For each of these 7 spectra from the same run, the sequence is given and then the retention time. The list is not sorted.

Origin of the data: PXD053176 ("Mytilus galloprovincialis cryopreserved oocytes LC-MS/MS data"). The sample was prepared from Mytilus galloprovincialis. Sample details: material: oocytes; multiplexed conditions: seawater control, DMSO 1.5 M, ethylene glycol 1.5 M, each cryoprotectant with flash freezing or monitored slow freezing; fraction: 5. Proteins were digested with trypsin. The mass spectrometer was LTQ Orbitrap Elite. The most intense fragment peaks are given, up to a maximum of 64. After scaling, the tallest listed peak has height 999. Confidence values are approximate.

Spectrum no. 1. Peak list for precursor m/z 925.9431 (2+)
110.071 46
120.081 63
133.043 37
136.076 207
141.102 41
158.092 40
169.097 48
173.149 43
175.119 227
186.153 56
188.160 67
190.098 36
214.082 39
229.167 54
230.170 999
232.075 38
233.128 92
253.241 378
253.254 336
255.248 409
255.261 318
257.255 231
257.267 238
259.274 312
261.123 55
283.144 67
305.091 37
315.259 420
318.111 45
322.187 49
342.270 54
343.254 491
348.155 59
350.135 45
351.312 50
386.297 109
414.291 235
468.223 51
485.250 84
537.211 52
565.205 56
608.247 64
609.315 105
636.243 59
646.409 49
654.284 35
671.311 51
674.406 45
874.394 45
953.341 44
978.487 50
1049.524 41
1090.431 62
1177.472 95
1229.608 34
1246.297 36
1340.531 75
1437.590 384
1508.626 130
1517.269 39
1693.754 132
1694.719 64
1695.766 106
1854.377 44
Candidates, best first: {"(tmt)-LAPYSGC(cam)AMGEYFR": "99%"}
Identified fragments: 230.170 -> intact tag, 343.254 -> b1, 315.259 -> a1, 1437.590 -> y12, 414.291 -> b2, 175.119 -> y1, 136.076 -> imm. Y, 1508.626 -> y13, 386.297 -> a2, 1177.472 -> y10, 485.250 -> y3, 1340.531 -> y11, 120.081 -> imm. F, 1090.431 -> y9, 348.155 -> internal-PYS, 636.243 -> internal-PYSGC(cam)A, 565.205 -> internal-PYSGC(cam), 537.211 -> y9-NH3 2+, 468.223 -> y3-NH3, 671.311 -> y5, 978.487 -> b7, 646.409 -> a4, 322.187 -> y2, 674.406 -> b4, 318.111 -> internal-MGE, 350.135 -> internal-GEY, 1049.524 -> b8, 158.092 -> y1-NH3, 133.043 -> imm. C(cam), 305.091 -> internal-SGC(cam), 654.284 -> y5-NH3
tR = 134.9 min

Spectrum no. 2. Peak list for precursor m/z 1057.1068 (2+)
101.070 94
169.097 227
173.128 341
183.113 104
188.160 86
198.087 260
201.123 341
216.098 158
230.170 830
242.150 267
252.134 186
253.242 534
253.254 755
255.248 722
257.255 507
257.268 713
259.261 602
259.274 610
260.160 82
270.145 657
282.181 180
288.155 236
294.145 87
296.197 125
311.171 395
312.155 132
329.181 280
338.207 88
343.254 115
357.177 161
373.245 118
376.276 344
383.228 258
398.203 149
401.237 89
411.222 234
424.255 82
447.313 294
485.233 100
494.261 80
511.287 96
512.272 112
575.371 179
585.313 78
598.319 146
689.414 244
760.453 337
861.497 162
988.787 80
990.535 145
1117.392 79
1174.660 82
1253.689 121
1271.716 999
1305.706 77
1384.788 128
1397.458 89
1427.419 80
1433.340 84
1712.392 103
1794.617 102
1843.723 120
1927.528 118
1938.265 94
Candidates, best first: {"ISSIQSIIPALETANQAK(tmt)": "99%"}
Identified fragments: 1271.716 -> y10, 230.170 -> intact tag, 270.145 -> b3-H2O, 311.171 -> internal-SIQ-H2O, 376.276 -> y1, 201.123 -> b2, 173.128 -> a2, 760.453 -> y5, 447.313 -> y2, 329.181 -> internal-SIQ, 383.228 -> b4-H2O, 689.414 -> y4, 288.155 -> b3, 411.222 -> internal-PALE, 282.181 -> internal-IPA, 575.371 -> y3, 861.497 -> y6, 598.319 -> b6-H2O, 990.535 -> y7, 1384.788 -> y11, 373.245 -> a4, 512.272 -> b5-NH3, 183.113 -> b2-H2O, 511.287 -> b5-H2O, 101.070 -> imm. Q, 401.237 -> b4, 260.160 -> a3, 1174.660 -> y9
tR = 149.7 min

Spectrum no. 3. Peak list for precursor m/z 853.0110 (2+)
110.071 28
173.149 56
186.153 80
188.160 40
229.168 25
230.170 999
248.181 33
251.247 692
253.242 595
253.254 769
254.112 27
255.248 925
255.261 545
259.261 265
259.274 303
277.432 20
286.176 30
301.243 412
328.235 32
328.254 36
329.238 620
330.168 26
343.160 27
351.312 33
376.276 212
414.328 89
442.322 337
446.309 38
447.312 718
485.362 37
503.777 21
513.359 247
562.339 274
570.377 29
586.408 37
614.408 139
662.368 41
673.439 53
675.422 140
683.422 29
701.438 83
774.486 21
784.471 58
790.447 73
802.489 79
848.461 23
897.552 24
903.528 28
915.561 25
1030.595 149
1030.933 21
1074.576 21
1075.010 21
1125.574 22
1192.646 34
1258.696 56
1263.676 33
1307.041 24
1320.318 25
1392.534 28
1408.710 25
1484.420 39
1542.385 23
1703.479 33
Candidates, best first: {"(tmt)-VIATSTIDLN(deam)AK(tmt)": "99%"}
Identified fragments: 230.170 -> intact tag, 447.312 -> y2, 329.238 -> b1, 301.243 -> a1, 442.322 -> b2, 562.339 -> y3, 513.359 -> b3, 376.276 -> y1, 1030.595 -> b8, 675.422 -> y4, 614.408 -> b4, 414.328 -> a2, 701.438 -> b5, 802.489 -> b6, 790.447 -> y5, 784.471 -> b6-H2O, 1258.696 -> b10, 673.439 -> a5, 586.408 -> a4, 485.362 -> a3, 1192.646 -> y9, 286.176 -> internal-IAT, 683.422 -> b5-H2O, 903.528 -> y6, 915.561 -> b7, 897.552 -> b7-H2O, 1074.576 -> y8-NH3, 774.486 -> a6
tR = 125.6 min

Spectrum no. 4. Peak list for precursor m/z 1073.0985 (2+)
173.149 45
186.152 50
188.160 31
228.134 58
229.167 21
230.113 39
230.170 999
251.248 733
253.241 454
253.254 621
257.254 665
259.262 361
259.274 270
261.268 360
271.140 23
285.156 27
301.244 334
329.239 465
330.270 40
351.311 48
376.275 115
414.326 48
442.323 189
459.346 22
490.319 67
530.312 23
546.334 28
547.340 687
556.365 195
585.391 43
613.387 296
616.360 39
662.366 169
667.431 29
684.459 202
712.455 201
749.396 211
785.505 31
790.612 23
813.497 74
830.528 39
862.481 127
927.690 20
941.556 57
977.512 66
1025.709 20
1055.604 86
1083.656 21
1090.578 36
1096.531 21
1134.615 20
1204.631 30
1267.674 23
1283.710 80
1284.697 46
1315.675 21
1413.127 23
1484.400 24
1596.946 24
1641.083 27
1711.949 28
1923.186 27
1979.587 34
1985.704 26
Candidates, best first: {"(tmt)-VLNGVTQNLDISN(deam)GNK(tmt)": "99%"}
Identified fragments: 230.170 -> intact tag, 547.340 -> y3, 329.239 -> b1, 301.244 -> a1, 613.387 -> b4, 749.396 -> y5, 684.459 -> a5, 712.455 -> b5, 556.365 -> b3, 442.323 -> b2, 662.366 -> y4, 862.481 -> y6, 376.275 -> y1, 1055.604 -> b8, 1283.710 -> b10, 813.497 -> b6, 490.319 -> y2, 977.512 -> y7, 941.556 -> b7, 414.326 -> a2, 585.391 -> a4, 785.505 -> a6, 1204.631 -> y9, 285.156 -> internal-LNG, 271.140 -> internal-NGV, 530.312 -> y3-NH3, 1315.675 -> y10-NH3
tR = 132.1 min

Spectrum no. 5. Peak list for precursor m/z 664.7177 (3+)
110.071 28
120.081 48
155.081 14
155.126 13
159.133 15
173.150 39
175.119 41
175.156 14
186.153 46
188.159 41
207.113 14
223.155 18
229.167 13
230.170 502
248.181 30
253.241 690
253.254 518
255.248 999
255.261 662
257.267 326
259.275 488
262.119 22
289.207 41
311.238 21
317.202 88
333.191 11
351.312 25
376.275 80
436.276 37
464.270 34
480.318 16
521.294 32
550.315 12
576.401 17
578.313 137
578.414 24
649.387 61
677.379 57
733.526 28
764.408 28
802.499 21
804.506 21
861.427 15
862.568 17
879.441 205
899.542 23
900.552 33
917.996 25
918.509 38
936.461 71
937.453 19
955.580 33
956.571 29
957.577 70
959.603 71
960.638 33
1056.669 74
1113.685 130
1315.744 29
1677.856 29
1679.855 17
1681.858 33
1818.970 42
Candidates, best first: {"(tmt)-SFGGVSN(deam)GPPEK(tmt)K(tmt)": "99%"}
Identified fragments: 230.170 -> intact tag, 879.441 -> b7, 578.313 -> b4, 1113.685 -> y6, 317.202 -> b1, 376.275 -> y1, 1056.669 -> y5, 936.461 -> b8, 649.387 -> y8-H2O 2+, 677.379 -> b5, 120.081 -> imm. F, 289.207 -> a1, 436.276 -> a2, 464.270 -> b2, 521.294 -> b3, 1315.744 -> y8, 764.408 -> b6, 733.526 -> y2, 862.568 -> y3, 480.318 -> y4 2+, 861.427 -> b7-H2O, 550.315 -> a4
tR = 87.2 min

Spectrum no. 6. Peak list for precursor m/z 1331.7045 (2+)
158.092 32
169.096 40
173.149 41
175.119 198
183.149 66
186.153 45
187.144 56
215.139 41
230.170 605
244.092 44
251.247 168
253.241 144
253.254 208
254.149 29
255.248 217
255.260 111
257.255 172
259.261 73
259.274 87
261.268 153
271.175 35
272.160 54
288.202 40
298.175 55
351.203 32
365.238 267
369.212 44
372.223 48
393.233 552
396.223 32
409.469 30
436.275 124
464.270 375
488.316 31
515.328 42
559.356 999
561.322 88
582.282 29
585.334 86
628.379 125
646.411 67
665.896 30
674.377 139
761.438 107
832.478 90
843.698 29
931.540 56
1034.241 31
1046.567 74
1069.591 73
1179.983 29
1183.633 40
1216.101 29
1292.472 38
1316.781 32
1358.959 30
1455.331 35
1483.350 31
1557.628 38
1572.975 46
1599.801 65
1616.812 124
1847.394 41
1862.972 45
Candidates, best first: {"(tmt)-YAPISAVDQASFNPALNN(deam)AVTLR": "99%"}
Identified fragments: 559.356 -> y5, 230.170 -> intact tag, 393.233 -> b1, 464.270 -> b2, 365.238 -> a1, 175.119 -> y1, 674.377 -> y6, 1616.812 -> y15, 436.275 -> a2, 761.438 -> b5, 832.478 -> b6, 561.322 -> b3, 1046.567 -> b8, 1069.591 -> y10, 1599.801 -> y15-NH3, 931.540 -> b7, 187.144 -> internal-TL-CO, 298.175 -> internal-PIS, 272.160 -> internal-ISA, 372.223 -> y3-NH3, 244.092 -> internal-DQ, 369.212 -> internal-APIS, 215.139 -> internal-TL, 288.202 -> y2, 169.096 -> internal-AP, 1183.633 -> y11, 271.175 -> y2-NH3, 396.223 -> internal-NPAL, 158.092 -> y1-NH3, 488.316 -> y4, 254.149 -> internal-ISA-H2O, 582.282 -> internal-PALNN(deam)A
tR = 158.3 min

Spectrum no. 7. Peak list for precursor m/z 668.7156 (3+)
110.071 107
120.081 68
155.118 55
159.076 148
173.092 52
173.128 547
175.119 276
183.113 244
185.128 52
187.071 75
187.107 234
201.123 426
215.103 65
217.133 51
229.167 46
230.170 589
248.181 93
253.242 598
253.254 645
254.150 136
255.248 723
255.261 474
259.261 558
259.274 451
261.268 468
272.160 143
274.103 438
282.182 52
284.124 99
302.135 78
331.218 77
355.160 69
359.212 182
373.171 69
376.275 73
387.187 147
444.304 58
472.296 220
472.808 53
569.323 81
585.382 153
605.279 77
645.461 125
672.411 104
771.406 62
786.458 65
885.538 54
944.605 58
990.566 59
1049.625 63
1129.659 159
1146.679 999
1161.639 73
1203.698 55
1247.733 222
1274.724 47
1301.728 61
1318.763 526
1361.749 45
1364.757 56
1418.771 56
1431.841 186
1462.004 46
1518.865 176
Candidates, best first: {"LSADVSIATPFEK(tmt)LQR": "99%"}
Identified fragments: 1146.679 -> y7, 230.170 -> intact tag, 173.128 -> a2, 1318.763 -> y9, 274.103 -> internal-SAD, 201.123 -> b2, 175.119 -> y1, 183.113 -> b2-H2O, 1247.733 -> y8, 1431.841 -> y10, 1518.865 -> y11, 1129.659 -> y7-NH3, 387.187 -> b4, 272.160 -> b3, 254.150 -> b3-H2O, 284.124 -> internal-DVS-H2O, 302.135 -> internal-DVS, 373.171 -> internal-SADV, 120.081 -> imm. F, 1049.625 -> y6, 1301.728 -> y9-NH3, 885.538 -> y5-NH3
tR = 127.8 min